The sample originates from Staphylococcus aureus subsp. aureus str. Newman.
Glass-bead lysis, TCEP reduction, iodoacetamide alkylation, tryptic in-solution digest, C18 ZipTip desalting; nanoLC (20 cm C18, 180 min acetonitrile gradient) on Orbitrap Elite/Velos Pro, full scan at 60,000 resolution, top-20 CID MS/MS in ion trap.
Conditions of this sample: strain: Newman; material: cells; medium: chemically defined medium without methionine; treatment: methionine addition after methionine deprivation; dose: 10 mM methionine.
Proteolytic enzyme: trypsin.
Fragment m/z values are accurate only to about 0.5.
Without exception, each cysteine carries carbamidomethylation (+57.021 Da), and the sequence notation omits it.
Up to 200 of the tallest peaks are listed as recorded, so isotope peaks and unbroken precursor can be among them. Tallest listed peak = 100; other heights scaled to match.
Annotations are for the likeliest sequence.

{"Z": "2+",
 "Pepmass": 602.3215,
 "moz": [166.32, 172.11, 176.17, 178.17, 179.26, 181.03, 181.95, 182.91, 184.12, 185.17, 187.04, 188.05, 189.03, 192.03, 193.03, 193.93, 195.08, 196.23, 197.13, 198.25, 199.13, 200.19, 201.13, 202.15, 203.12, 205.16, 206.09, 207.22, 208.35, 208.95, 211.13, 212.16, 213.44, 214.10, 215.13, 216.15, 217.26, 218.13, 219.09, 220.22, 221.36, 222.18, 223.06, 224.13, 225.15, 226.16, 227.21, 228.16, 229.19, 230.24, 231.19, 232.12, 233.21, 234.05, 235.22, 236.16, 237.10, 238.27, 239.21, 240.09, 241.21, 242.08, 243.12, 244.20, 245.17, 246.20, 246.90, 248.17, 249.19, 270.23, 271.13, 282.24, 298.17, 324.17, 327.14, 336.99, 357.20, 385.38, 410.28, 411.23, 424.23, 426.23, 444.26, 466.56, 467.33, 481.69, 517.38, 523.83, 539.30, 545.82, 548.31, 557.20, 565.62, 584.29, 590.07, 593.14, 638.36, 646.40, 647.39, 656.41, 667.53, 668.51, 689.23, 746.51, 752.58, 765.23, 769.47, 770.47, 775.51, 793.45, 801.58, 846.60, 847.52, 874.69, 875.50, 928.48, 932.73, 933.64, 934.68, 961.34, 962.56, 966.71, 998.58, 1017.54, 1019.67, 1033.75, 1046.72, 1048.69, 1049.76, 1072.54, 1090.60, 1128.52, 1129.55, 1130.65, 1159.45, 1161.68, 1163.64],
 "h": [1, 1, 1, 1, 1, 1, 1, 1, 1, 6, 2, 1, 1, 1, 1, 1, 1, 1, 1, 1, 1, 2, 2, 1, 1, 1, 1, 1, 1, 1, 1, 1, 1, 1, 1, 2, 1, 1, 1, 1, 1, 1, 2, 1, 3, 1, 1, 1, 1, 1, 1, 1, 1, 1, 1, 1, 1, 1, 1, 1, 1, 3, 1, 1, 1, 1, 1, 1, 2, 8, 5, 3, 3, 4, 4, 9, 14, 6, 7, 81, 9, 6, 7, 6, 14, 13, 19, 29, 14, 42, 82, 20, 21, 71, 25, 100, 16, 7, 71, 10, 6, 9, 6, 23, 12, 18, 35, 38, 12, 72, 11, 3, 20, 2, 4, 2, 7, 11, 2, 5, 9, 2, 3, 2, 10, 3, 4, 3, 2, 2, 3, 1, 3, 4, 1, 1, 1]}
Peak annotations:
185.17,y1
411.23,y3
548.31,y4
647.39,y5
324.17,y5²⁺
746.51,y6
847.52,y7
424.23,y7²⁺
962.56,y8
481.69,y8²⁺
517.38,y9²⁺
1090.60,y10
545.82,y10²⁺
242.08,b3
357.20,b4
557.20,b6
656.41,b7
793.45,b8
1019.67,b10
1072.54,y10-H2O
225.15,b3-NH3
539.30,b6-H2O
638.36,b7-H2O
775.51,b8-H2O
593.14,precursor-H2O²⁺
Call: IGADTVVHPER[Label:13C(6)15N(4)]
Assignment confidence: high
Theoretical neutral mass: 1202.6283 Da
Explained intensity: 58%
Bond coverage: 9 of 10
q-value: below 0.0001
Protein match: Uncharacterized protein (NWMN_0954, A0A0H3K7D4)
Residues: 112-122
Neutral mass: 1202.628 Da
Residues the ladder does not order: P9-E10